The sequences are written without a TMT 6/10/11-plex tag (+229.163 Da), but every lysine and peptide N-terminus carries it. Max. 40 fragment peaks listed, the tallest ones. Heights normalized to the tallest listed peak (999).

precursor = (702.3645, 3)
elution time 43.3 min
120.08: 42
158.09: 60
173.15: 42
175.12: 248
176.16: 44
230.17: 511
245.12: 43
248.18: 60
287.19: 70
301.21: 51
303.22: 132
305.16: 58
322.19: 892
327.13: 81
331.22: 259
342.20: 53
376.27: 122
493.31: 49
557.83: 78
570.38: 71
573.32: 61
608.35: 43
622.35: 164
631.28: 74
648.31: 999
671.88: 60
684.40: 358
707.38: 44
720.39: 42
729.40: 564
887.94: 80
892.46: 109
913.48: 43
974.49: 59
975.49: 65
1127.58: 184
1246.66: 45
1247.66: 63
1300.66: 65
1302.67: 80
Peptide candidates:
1. TPAKEEEVDPNDFR - 99%
Molecular formula: C86[13C]8H147N21[15N]2O31 | Calculated mass: 2104.0842 Da | Precursor error: -6.0 ppm | Matched intensity: 74% | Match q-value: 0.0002 | Measured neutral mass: 2104.072 Da | Order taken from the database: P2-E5, P10-D12
Labelled peaks: F immonium 120.08; y1-NH3 158.09; y1 175.12; intact tag 230.17; a1 303.22; y2-NH3 305.16; y2 322.19; internal DPN 327.13; b1 331.22; b5^2 493.31; b6^2 557.83; b7^2 622.35; y5-NH3 631.28; y5 648.31; b8^2 671.88; b9-H2O^2 720.39; b9^2 729.40; y13^2 887.94; b12^2 892.46; internal PAKEEE 913.48

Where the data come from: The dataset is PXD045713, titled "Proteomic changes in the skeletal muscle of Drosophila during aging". The sample originates from Drosophila melanogaster. Sample details: run type: fraction series; strain: w1118; material: thorax (skeletal muscle), male; mixed conditions: age 1 week and 8 weeks; fraction: 1. Protein digestion was performed with trypsin. Setup: Orbitrap Fusion, HCD.